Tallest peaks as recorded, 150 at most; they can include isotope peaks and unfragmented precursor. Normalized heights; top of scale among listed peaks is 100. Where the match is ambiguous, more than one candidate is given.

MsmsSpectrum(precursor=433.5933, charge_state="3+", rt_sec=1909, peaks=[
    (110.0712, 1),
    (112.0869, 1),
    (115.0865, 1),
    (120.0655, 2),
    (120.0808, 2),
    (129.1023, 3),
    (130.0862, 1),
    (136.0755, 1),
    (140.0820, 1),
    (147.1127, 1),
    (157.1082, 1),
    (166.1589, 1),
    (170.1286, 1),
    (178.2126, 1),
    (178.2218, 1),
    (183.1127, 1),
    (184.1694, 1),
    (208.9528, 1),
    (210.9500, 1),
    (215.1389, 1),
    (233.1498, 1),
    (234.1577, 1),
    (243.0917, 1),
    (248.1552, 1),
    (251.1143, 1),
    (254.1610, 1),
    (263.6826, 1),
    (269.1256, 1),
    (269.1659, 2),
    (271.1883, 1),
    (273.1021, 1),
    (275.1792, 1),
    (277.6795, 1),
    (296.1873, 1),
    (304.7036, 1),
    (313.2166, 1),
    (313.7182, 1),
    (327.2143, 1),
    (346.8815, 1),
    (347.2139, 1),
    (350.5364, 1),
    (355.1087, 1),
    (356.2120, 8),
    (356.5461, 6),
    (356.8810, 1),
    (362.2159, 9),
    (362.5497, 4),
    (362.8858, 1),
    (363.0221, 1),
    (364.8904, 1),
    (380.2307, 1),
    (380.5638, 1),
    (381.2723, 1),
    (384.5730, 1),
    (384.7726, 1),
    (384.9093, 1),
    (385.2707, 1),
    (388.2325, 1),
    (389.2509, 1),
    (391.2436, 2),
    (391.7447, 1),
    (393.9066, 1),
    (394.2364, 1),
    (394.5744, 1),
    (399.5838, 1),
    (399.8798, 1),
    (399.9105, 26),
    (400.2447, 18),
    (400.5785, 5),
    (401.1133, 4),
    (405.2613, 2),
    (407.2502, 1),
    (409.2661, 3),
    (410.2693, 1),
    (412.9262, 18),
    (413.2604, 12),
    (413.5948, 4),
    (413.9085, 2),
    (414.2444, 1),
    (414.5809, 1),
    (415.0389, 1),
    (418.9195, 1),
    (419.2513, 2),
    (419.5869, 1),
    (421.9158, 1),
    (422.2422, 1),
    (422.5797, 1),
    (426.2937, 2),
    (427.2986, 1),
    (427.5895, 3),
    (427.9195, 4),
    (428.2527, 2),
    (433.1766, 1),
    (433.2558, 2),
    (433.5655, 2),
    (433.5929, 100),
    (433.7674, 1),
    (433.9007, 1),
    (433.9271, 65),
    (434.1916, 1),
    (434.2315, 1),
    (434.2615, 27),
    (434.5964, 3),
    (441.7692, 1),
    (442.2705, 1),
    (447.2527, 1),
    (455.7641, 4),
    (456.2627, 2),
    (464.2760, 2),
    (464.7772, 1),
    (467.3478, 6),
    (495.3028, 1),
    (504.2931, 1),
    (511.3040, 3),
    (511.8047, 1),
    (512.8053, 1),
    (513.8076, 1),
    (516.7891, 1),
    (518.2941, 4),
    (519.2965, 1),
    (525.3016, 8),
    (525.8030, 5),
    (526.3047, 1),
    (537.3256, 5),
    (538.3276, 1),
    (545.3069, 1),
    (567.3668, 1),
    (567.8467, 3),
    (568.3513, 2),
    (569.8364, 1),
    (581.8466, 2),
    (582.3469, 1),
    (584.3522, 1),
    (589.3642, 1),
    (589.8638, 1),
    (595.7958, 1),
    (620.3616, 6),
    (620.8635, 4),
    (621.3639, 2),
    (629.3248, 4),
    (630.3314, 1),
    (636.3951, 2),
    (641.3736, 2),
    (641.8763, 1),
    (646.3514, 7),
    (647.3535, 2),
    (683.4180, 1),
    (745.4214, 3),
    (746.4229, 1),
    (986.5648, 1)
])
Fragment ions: 120.0655 (y_1), 233.1498 (y_2), 389.2509 (y_3), 518.2941 (y_4), 646.3514 (y_5), 745.4214 (y_6), 986.5648 (y_8), 157.1082 (b_2++), 426.2937 (b_3), 277.6795 (b_4++), 327.2143 (b_5++), 391.2436 (b_6++), 455.7641 (b_7++), 215.1389 (y_2-H2O), 629.3248 (y_5-NH3), 409.2661 (b_3-NH3), 537.3256 (b_4-NH3), 269.1659 (b_4-NH3++), 636.3951 (b_5-NH3), 447.2527 (b_7-NH3++), 525.3016 (b_8-NH3++), 581.8466 (b_9-NH3++), 427.5895 (precursor-H2O+++), 427.9195 (precursor-NH3+++), 433.5929 (precursor+++), 112.0869 (imm R-NH3), 391.7447 (b_6++ isotope), 410.2693 (b_3-NH3 isotope), 427.2986 (b_3 isotope), 428.2527 (precursor-NH3+++ isotope), 433.9271 (precursor+++ isotope), 434.2615 (precursor+++ 2nd isotope), 434.5964 (precursor+++ 3rd isotope), 456.2627 (b_7++ isotope), 519.2965 (y_4 isotope), 525.8030 (b_8-NH3++ isotope), 526.3047 (b_8-NH3++ 2nd isotope), 538.3276 (b_4-NH3 isotope), 582.3469 (b_9-NH3++ isotope), 630.3314 (y_5-NH3 isotope), 647.3535 (y_5 isotope), 746.4229 (y_6 isotope)
Plausible peptides: {"RRLQVQERLT": 0.99}
PTMs: none | Chemical formula: C54H99N21O16 | Theoretical neutral mass: 1297.7579 Da | Precursor error: +0.2 ppm | Explained intensity: 56% | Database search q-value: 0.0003 | Precursor neutral mass: 1297.758 Da

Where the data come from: The biological source of the sample is Homo sapiens. The sample: extract: HLA-I bound peptides (immunoprecipitation). Undigested sample; no protease applied. Instrument: Orbitrap Fusion Lumos (fragmentation by HCD).